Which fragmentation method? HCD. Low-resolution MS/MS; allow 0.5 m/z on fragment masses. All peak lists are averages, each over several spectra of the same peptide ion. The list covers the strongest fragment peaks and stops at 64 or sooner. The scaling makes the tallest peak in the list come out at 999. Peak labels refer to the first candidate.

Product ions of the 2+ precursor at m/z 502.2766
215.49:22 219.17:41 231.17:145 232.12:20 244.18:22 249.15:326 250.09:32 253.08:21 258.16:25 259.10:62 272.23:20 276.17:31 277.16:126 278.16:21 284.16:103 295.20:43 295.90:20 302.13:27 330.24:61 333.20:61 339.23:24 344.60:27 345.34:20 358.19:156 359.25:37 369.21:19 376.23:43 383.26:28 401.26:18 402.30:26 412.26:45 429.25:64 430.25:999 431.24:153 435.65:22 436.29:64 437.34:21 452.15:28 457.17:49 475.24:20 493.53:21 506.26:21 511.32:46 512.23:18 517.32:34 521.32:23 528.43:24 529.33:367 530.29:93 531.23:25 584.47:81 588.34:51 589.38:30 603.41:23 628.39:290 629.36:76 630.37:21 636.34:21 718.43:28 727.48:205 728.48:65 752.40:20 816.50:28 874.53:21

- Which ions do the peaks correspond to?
  * 249.15 = a2
* 258.16 = y2-18
* 276.17 = y2
* 277.16 = b2
* 333.20 = y3
* 358.19 = b3-18
* 359.25 = b3-18 M+1
* 376.23 = b3
* 412.26 = y4-18
* 430.25 = y4
* 431.24 = y4 M+1
* 475.24 = b4
* 511.32 = y5-18
* 529.33 = y5
* 530.29 = y5 M+1
* 628.39 = y6
* 629.36 = y6 M+1
* 727.48 = y7
* 728.48 = b7
* 874.53 = y8

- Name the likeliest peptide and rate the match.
  1. EFVVVPGEK (99%)